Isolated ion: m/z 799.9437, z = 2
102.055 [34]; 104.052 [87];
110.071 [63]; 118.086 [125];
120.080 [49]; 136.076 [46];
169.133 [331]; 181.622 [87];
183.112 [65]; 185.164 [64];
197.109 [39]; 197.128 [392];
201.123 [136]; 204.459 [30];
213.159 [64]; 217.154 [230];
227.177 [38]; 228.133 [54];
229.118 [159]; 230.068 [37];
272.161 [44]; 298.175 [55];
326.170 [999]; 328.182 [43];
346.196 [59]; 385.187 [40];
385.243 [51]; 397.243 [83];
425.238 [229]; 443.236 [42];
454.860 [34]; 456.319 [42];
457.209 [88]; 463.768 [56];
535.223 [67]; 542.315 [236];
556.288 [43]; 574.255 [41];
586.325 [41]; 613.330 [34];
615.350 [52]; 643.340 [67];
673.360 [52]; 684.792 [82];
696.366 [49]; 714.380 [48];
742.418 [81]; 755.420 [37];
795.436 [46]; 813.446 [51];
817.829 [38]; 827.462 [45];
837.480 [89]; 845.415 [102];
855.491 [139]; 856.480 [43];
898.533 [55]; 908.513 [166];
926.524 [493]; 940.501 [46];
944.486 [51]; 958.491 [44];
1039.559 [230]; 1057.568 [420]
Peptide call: LVTGLGGSGLAMPVEVV
Posterior probability: 99%
Modifications: none | Elemental formula: C71H123N17O22S | Calculated mass: 1597.8749 Da | Explained intensity: 57% | Cleavages seen: 7 of 16 | Neutral mass: 1597.873 Da | Cleavage: one end was not made by the enzyme
Identified fragments: 118.09 = y1, 217.15 = y2, 346.20 = y3, 542.32 = y5, 673.36 = y6, 213.16 = b2, 855.49 = b10, 926.52 = b11, 1057.57 = b12, 328.18 = y3-H2O, 837.48 = b10-H2O, 908.51 = b11-H2O, 1039.56 = b12-H2O, 185.16 = a2, 898.53 = a11, 228.13 = internal GLG, 272.16 = internal TGL, 326.17 = internal PVE, 425.24 = internal PVEV, 457.21 = internal MPVE, 102.06 = immonium E, 104.05 = immonium M

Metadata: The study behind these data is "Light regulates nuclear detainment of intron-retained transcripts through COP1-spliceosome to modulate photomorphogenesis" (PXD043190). Species: Arabidopsis thaliana. Recorded for this sample: genotype: DCS1 overexpression (YFP tag); treatment: immunoprecipitation bait DCS1 (YFP tag). Digestion of the proteins employed trypsin. Recorded with HCD fragmentation (instrument: Orbitrap Fusion).